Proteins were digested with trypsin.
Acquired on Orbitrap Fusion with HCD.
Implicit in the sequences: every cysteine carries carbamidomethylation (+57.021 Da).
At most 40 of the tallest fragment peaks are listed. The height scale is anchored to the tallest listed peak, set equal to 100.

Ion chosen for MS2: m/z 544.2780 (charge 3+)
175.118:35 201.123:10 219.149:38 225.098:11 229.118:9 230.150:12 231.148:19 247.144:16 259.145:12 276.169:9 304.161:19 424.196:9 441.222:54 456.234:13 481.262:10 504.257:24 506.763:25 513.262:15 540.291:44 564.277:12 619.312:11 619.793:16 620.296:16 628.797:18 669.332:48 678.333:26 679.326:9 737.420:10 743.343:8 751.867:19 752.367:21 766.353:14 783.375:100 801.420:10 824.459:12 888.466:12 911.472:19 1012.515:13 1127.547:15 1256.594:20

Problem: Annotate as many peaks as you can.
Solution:
175.118  y1 +R
304.161  y2 +E
441.222  y3 +H
540.291  y4 +V
669.332  y5 +E
783.375  y6 +N
911.472  y7 +K
456.234  y7^2
1012.515  y8 +T
506.763  y8^2
1127.547  y9 +D
564.277  y9^2
1256.594  y10 +E
628.797  y10^2
678.333  y11^2 +V
751.867  y12^2 +F
276.169  b2 +KF
619.312  b5 +VED
424.196  y3-NH3
766.353  y6-NH3
619.793  y10-H2O^2
743.343  y12-NH3^2
259.145  b2-NH3
201.123  VE-CO internal
219.149  FV-CO internal
229.118  VE internal
230.150  TK internal
247.144  FV internal
620.296  y10-H2O^2 M+1
752.367  y12^2 M+1

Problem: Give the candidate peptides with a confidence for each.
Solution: KFVEDTKNEVHER, probability 99%

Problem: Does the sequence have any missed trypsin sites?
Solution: 2 altogether: after K1 and K7.

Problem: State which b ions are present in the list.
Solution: b2 and b5.

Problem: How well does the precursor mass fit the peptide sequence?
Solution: By calculation the m/z is 544.2776, which means an error of +0.7 ppm.